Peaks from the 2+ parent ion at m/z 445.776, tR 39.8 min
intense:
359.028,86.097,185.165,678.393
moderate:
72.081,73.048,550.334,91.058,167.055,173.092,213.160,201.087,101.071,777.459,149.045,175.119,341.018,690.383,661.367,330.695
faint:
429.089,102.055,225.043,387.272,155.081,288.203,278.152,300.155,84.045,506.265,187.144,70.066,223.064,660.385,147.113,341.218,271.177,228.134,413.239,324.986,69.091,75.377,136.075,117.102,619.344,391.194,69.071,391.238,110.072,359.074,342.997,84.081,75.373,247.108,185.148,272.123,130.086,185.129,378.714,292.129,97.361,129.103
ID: IVQYVLR (0.99)
Monoisotopic mass: 889.5385 Da | Cleavages seen: 6 of 6 | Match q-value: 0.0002 | Source protein: Multifunctional fusion protein (cysC, A1BAB6) | Taxon: Paracoccus denitrificans | Observed mass: 889.537 Da
Interpreted peaks:
* 86.097 = L/I immonium
* 185.165 = a2+
* 678.393 = y5+
* 72.081 = V immonium
* 550.334 = y4+
* 213.160 = b2+
* 101.071 = Q immonium
* 777.459 = y6+
* 175.119 = y1+
* 661.367 = y5-NH3+
* 387.272 = y3+
* 288.203 = y2+
* 84.045 = Q-NH3 immonium
* 341.218 = b3+
* 271.177 = y2-NH3+
* 228.134 = int(VQ)
* 136.075 = Y immonium
* 391.194 = int(VQY)
* 292.129 = int(QY)

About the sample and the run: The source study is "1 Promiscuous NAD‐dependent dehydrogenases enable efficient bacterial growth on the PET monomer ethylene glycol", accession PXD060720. The sample comes from Paracoccus denitrificans SD1. The sample: material: cells. Peptides were produced with trypsin as the protease. Fragmentation was carried out by HCD, with Orbitrap Exploris 480 as the instrument.